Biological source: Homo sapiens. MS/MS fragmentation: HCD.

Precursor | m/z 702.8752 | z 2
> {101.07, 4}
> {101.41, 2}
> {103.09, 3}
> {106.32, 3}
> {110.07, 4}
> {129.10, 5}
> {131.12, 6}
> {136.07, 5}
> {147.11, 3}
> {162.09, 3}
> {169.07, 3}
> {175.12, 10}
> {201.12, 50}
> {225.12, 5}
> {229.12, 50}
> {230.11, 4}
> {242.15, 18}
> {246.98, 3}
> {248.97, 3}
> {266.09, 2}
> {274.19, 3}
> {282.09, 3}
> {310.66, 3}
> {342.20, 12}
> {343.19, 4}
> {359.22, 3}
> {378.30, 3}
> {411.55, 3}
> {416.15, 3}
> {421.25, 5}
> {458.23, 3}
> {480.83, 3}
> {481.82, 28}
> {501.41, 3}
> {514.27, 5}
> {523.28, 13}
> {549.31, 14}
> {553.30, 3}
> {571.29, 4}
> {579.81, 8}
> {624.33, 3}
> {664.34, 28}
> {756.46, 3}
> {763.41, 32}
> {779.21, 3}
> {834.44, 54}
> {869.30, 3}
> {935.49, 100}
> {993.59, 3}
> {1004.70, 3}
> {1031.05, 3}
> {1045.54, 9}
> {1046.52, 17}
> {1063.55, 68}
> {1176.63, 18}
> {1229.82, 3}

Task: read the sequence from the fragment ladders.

In neutral form, the 2+ precursor at m/z 702.8752 has a mass of 1403.736 Da.

Reading from the C-terminal end, the y series starts at water plus a proton (19.018):
y1 175.12: +156.10 = R
y2 274.19: +99.07 = V
y3 421.25: +147.06 = F
y4 549.31: +128.06 = Q
y5 664.34: +115.03 = D
y6 763.41: +99.07 = V
y7 834.44: +71.03 = A
y8 935.49: +101.05 = T
y9 1063.55: +128.06 = Q
y10 1176.63: +113.08 = L/I
Spacing between the final y ion and MH+: 228.11 = perhaps D + L/I, or E + V, or M + P (order unknown)

b ions: N-terminus first, starting mass one proton (1.007):
b2 229.12: +228.11 = perhaps D + L/I, or E + V, or M + P (order unknown)
b3 342.20: +113.08 = L/I

Putting the steps together: (228.11 Da)LQTAVDQFVR. This is not a full sequence. L stands for leucine or isoleucine, which have the same mass.

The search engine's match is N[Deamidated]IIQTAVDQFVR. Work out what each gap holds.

228.11 Da is N[Deamidated]I, whose residues add up to 228.111.
The whole peptide comes to 1403.741 Da, against 1403.736 measured.

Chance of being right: 99%
Fragment ions: 935.49 = y8 | 1063.55 = y9 | 834.44 = y7 | 201.12 = a2 | 229.12 = b2 | 763.41 = y6 | 664.34 = y5 | 242.15 = internal IQ | 1176.63 = y10 | 1046.52 = y9-NH3 | 549.31 = y4 | 523.28 = y9-H2O²⁺ | 342.20 = b3 | 175.12 = y1 | 1045.54 = y9-H2O | 579.81 = y10-H2O²⁺ | 421.25 = y3 | 230.11 = internal QT | 101.07 = Imm-Q | 553.30 = b5-H2O | 274.19 = y2 | 624.33 = b6-H2O